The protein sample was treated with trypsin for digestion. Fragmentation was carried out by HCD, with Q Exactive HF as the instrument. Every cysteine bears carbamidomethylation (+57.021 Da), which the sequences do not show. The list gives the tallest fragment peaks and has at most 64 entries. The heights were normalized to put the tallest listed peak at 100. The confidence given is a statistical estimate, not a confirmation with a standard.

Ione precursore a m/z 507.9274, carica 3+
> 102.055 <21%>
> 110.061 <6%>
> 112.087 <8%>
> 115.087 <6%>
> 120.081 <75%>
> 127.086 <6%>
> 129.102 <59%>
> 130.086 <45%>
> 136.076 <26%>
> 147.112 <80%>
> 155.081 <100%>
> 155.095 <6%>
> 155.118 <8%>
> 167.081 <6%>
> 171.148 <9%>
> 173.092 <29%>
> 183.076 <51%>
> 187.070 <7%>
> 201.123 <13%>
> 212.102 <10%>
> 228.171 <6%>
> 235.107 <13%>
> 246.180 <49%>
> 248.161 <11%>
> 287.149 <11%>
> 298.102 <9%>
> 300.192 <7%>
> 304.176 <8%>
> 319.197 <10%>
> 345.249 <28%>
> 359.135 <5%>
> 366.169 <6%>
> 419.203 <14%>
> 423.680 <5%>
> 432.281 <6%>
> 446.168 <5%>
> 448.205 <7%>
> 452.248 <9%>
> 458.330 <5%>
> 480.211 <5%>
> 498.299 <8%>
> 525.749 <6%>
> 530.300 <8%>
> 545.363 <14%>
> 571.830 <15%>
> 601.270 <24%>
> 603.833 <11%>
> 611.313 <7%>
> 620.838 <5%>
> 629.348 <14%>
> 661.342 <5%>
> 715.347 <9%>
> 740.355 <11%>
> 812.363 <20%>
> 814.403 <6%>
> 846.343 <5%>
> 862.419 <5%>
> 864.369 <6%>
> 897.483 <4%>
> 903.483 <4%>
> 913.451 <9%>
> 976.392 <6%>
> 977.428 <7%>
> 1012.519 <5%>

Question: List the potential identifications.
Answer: EADFRPNM(ox)SIVVK (0.99)

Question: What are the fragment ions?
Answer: 102.055 a1, 112.087 R-NH3 immonium, 120.081 F immonium, 129.102 y1-H2O, 130.086 y1-NH3, 147.112 y1, 173.092 a2, 183.076 b2-H2O, 187.070 int. AD, 201.123 int. SI, 212.102 int. PN, 228.171 y2-H2O, 246.180 y2, 298.102 b3-H2O, 300.192 int. SIV, 304.176 int. FR, 345.249 y3, 359.135 int. PNM(ox), 419.203 int. DFR, 446.168 int. PNM(ox)S, 452.248 y8^2+, 458.330 y4, 480.211 b8-H2O^2+, 498.299 y9-CH4SO^2+, 530.300 y9^2+, 545.363 y5, 571.830 y10-CH4SO^2+, 601.270 b5-H2O, 603.833 y10^2+, 629.348 y11-CH4SO^2+, 661.342 y11^2+, 812.363 b7-H2O, 903.483 y8

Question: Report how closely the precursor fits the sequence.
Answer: The error is -3.5 ppm, given a calculated m/z of 507.9292.

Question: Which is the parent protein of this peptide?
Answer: Probable receptor-like protein kinase At2g47060 (At2g47060, O80719), residues 335 to 347 (other genes whose proteins hold it: 3).